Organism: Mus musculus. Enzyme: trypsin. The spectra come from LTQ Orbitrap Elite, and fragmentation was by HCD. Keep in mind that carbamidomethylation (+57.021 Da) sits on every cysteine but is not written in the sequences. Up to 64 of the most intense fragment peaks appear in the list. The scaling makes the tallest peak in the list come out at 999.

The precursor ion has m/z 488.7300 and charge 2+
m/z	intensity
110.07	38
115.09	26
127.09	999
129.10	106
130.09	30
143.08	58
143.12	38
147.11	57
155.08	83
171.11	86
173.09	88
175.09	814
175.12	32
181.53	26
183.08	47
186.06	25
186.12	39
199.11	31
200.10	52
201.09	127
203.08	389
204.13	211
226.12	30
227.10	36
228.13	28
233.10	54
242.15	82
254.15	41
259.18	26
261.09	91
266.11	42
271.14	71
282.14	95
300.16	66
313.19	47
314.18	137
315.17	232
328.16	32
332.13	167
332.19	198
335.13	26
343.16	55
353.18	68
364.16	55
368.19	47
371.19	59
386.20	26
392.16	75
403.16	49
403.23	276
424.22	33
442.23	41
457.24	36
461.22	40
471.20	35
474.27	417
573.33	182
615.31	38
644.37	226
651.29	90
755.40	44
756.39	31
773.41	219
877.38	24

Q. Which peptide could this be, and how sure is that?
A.
1. VCENAAQGK (99%)

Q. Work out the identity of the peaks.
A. y5 at 474.27; y4 at 403.23; y3-NH3 at 315.17; y2 at 204.13; y3 at 332.19; y3-H2O at 314.18; y1-H2O at 129.10; int AAQ at 271.14; y1 at 147.11; y2-H2O at 186.12; y5-NH3 at 457.24; int AAQG at 328.16; y1-NH3 at 130.09; y4-NH3 at 386.20; y8 at 877.38

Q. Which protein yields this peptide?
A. Cadherin-5 (Cdh5, P55284), residues 486 to 494.

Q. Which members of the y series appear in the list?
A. y1, y2, y3, y4, y5 and y8.